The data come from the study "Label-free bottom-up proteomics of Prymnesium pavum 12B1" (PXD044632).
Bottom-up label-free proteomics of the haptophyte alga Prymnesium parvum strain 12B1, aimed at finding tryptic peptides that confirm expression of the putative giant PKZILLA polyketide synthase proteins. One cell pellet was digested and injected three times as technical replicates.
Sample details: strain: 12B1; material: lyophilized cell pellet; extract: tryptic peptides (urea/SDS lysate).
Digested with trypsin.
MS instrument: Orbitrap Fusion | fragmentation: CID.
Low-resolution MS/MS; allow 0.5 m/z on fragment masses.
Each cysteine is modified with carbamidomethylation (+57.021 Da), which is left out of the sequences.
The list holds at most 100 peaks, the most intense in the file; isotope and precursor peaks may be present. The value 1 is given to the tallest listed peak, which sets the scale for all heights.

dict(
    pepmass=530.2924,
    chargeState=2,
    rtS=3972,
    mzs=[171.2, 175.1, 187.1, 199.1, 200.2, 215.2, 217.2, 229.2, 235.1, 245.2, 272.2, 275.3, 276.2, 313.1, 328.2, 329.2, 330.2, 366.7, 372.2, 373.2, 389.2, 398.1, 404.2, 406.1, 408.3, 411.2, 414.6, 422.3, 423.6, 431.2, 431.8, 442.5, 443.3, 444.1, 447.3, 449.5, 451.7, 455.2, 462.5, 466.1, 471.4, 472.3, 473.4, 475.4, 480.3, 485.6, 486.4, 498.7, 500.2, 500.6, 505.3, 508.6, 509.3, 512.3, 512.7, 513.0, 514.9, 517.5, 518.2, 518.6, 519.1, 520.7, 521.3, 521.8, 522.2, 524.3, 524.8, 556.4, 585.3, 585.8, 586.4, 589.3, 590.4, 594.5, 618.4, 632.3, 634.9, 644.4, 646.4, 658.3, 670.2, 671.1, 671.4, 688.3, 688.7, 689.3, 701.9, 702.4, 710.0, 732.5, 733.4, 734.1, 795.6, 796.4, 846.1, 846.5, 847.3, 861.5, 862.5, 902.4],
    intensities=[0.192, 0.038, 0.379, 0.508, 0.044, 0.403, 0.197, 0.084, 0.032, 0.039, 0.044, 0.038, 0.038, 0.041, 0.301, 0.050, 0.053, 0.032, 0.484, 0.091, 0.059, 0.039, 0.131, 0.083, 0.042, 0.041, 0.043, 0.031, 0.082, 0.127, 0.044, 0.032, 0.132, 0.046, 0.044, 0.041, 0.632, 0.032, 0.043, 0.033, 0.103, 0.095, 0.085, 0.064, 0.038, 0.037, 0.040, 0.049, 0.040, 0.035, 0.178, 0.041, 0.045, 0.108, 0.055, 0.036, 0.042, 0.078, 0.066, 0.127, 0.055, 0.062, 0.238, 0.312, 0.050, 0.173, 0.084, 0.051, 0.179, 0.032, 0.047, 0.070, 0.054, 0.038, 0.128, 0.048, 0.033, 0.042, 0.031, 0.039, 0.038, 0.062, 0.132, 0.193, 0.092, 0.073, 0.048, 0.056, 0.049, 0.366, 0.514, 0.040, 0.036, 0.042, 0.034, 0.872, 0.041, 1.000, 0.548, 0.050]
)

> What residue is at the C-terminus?
Lysine (K).

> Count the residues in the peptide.
10 residues.

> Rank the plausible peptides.
VVEFNVPGAK
Est. probability: 99%

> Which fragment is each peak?
- y_3+ +GAK, 275.3
- y_4+ +P, 372.2
- y_5+ +V, 471.4
- y_6+ +N, 585.3
- y_7+ +F, 732.5
- y_8+ +E, 861.5
- y_8++, 431.2
- b_2+ +VV, 199.1
- b_3+ +E, 328.2
- b_5+ +FN, 589.3
- b_6+ +V, 688.3
- b_6-NH3+, 671.4
- a_2+, 171.2
- a_4+, 447.3
- prec-H2O++, 521.3
- y_4+ isotope, 373.2
- y_8+ isotope, 862.5

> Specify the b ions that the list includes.
b2, b3, b5 and b6.

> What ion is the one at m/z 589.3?
What appears at m/z 589.3 is b_5+, namely the first 5 residues (VVEFN), charge 1+.